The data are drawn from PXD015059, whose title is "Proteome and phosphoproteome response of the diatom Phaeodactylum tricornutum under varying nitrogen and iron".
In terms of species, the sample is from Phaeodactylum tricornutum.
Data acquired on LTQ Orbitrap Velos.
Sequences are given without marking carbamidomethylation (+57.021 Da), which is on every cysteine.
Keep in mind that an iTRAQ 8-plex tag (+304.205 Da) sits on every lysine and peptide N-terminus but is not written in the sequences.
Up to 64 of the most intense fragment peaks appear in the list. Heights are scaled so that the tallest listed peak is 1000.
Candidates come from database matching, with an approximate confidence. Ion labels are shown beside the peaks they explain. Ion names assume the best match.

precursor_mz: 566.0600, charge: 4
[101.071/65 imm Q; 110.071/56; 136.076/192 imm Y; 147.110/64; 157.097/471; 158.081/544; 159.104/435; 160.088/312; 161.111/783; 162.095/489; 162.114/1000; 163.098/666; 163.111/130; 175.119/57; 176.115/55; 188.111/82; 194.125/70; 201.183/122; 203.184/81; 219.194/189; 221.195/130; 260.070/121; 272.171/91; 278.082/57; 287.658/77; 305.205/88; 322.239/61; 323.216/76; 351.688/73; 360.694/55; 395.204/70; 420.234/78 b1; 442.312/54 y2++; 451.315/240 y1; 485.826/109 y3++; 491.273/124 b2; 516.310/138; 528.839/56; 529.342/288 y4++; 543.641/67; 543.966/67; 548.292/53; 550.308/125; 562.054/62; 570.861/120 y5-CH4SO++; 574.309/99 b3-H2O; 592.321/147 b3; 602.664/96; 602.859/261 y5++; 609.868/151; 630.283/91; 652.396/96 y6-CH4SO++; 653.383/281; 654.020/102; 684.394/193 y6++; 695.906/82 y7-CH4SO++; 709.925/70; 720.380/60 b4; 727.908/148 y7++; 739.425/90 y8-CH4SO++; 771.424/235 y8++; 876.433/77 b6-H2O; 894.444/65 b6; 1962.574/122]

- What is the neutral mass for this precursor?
  The value is 2260.211 Da, the product of (m/z − 1.00728) and 4.

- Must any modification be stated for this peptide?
  Yes, modified as follows: oxidation on M8.

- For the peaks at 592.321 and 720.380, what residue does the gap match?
  The separation is 128.059, consistent with glutamine (Q) at residue mass 128.059.

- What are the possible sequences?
  DATQSSYM(ox)SSKK (prob. 99%)

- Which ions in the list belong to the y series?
  y1, y2, y3, y4, y5, y6, y7 and y8.

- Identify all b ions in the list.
  b1, b2, b3, b4 and b6.

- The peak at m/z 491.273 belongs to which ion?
  The peak at m/z 491.273 is assigned to b2, which represents the first 2 residues (DA), charge 1+.

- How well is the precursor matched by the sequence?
  Error in ppm: -1.3 (calculated m/z 566.0607).